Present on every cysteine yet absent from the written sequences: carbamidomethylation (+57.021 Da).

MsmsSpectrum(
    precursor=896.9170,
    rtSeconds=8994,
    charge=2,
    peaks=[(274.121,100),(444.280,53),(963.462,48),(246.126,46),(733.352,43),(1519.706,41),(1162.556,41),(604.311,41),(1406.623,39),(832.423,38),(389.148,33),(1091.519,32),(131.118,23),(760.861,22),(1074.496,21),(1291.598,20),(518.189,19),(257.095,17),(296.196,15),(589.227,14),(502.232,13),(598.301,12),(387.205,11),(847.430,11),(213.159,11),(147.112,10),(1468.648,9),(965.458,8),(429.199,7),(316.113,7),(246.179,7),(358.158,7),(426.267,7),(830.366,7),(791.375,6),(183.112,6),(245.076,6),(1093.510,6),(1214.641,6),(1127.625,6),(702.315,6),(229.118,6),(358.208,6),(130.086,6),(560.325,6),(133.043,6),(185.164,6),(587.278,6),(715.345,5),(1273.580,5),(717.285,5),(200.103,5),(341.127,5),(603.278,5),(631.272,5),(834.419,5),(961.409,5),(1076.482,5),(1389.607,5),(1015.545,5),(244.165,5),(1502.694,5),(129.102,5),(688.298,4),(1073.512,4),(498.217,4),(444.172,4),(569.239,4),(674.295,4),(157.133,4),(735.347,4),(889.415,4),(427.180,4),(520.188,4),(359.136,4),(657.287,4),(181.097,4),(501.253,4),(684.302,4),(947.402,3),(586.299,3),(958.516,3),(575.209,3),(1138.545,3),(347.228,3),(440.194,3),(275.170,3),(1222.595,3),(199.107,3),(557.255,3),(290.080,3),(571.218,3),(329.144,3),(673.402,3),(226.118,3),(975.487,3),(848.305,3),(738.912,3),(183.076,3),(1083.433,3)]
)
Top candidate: ICLDEAQMVECPTVK, 99%
Mods: only the fixed ones | Molecular formula: C74H125N19O26S3 | Calculated mass: 1791.8205 Da | Share of listed intensity explained: 73% | Backbone bonds with an ion: 13 of 14 | From protein: E3 ubiquitin-protein ligase SHPRH (SHPRH, Q149N8) | Protein positions: 816-830
Peak assignments: 274.121 b2, 444.280 y4, 963.462 y8, 246.126 a2, 733.352 y6, 1519.706 y13, 1162.556 y10, 604.311 y5, 1406.623 y12, 832.423 y7, 389.148 int. CLD, 1091.519 y9, 1074.496 y9-NH3, 1291.598 y11, 518.189 int. CLDE, 502.232 b4, 387.205 b3, 147.112 y1, 429.199 int. LDEA, 316.113 int. DEA, 246.179 y2, 358.158 int. LDE, 426.267 y4-H2O, 830.366 b7, 245.076 int. DE, 702.315 b6, 229.118 int. LD, 130.086 y1-NH3, 133.043 imm. C(cam), 587.278 y5-NH3, 715.345 y6-H2O, 1273.580 y11-H2O, 200.103 int. AQ, 341.127 int. CPT-H2O, 603.278 a5, 631.272 b5, 961.409 b8, 1389.607 y12-NH3, 1502.694 y13-NH3, 129.102 y1-H2O, 1073.512 y9-H2O, 444.172 int. DEAQ, 520.188 int. MVEC, 359.136 int. CPT, 181.097 int. PT-H2O, 684.302 b6-H2O, 586.299 y5-H2O, 347.228 y3, 199.107 int. PT, 290.080 int. EC, 329.144 int. EAQ

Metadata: Species of origin: Homo sapiens. Sample conditions: strain: K562; treatment: none (nuclear proteome); extract: nuclear extract, FASP digest; method: label-free, SAX fractionation; fraction: SAX pH 8. Peptides were generated by digestion with trypsin. Spectra were acquired by HCD fragmentation.